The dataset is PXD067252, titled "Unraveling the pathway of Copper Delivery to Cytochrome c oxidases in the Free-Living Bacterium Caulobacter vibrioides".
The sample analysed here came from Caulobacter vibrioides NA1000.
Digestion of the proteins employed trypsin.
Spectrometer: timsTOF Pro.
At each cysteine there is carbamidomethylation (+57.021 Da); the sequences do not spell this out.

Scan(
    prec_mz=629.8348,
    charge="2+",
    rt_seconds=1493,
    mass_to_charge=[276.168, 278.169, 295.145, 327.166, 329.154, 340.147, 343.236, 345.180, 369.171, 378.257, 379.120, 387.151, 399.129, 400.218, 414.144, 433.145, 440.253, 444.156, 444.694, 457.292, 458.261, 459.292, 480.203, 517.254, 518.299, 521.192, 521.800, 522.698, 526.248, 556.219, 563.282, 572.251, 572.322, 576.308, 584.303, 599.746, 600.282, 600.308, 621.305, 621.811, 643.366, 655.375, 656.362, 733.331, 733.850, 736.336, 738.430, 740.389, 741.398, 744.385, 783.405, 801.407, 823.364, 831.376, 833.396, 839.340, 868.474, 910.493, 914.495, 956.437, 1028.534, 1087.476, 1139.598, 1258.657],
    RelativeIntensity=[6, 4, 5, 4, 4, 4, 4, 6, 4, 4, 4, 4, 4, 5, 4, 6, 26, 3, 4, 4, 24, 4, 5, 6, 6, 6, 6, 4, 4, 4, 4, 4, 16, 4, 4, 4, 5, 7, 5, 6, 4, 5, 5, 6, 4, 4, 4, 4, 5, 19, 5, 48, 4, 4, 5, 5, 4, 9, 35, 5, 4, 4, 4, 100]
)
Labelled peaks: 276.168 y2, 518.299 y4, 744.385 y6, 801.407 y7, 914.495 y8, 521.800 y9(2+), 572.322 y10(2+), 345.180 b3, 458.261 b4, 783.405 y7-H2O, 327.166 b3-H2O, 440.253 b4-H2O, 1258.657 precursor, 343.236 internal-TKL
Candidates:
1. DTKLGPEEITR (0.99)
Formula: C53H91N15O20
Monoisotopic mass: 1257.6565 Da
Matched intensity: 58%
Protein: DNA-directed RNA polymerase subunit beta (rpoB, B8GZW7)
Measured neutral mass: 1257.655 Da
Order not fixed by the main ion series: P6-E7, E8-I9, T10-R11